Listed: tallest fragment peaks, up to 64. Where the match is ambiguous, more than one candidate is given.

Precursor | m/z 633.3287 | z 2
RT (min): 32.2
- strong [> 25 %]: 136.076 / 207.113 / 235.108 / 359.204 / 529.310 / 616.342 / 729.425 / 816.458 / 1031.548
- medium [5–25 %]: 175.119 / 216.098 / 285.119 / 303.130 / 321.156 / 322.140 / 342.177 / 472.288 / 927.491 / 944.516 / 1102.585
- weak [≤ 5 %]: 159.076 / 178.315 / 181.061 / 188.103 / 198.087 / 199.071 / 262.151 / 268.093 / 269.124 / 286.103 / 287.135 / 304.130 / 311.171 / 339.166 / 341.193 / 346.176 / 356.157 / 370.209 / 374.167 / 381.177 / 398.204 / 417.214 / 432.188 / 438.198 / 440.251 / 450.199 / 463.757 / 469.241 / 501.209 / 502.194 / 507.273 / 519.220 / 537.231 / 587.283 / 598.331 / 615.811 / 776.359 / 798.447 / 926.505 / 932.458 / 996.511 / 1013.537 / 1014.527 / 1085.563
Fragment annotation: nothing assigned
Match: none found
Neutral mass: 1264.643 Da

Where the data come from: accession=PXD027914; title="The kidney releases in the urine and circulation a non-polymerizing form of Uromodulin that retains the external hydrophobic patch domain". Species sampled: Homo sapiens. Conditions of this sample: method: Orbitrap Fusion Lumos, trypsin digest, EThcD. The proteins had been digested by trypsin. The fragmentation method was HCD.